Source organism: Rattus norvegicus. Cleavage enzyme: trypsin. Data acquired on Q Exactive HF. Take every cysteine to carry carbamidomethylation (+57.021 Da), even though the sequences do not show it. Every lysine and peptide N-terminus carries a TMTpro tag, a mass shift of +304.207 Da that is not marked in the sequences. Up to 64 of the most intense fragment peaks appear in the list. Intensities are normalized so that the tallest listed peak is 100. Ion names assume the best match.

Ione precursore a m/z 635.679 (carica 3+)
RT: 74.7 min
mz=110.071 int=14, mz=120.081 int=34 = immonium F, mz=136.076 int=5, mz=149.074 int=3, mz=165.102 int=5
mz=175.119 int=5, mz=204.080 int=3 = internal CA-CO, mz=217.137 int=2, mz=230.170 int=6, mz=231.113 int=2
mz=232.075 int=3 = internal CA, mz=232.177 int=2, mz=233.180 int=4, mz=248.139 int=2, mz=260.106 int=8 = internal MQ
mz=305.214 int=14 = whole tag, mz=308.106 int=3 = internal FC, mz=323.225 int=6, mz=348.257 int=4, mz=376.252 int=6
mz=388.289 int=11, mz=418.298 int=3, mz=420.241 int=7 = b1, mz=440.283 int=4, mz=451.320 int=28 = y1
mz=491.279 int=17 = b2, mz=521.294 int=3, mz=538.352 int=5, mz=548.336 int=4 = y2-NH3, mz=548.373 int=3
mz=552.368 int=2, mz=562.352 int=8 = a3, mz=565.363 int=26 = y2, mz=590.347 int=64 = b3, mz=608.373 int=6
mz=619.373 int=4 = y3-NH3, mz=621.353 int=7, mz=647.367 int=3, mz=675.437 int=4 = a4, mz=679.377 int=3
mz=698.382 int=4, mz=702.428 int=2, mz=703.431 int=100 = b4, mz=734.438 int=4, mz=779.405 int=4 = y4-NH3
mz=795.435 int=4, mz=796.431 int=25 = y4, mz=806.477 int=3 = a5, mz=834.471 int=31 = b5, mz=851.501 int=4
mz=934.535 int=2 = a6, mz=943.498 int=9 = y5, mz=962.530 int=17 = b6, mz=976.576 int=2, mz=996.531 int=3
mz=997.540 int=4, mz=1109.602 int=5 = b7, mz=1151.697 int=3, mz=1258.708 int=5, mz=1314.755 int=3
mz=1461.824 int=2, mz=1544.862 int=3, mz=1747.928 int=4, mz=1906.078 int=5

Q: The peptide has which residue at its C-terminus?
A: K = lysine.

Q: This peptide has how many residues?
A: Number of residues: 11.

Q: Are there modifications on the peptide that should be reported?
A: The answer is no.

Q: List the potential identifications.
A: DAVLMQFCANK
Confidence in the match: 0.99
Other possibilities: none close

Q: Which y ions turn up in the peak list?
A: y1, y2, y4 and y5.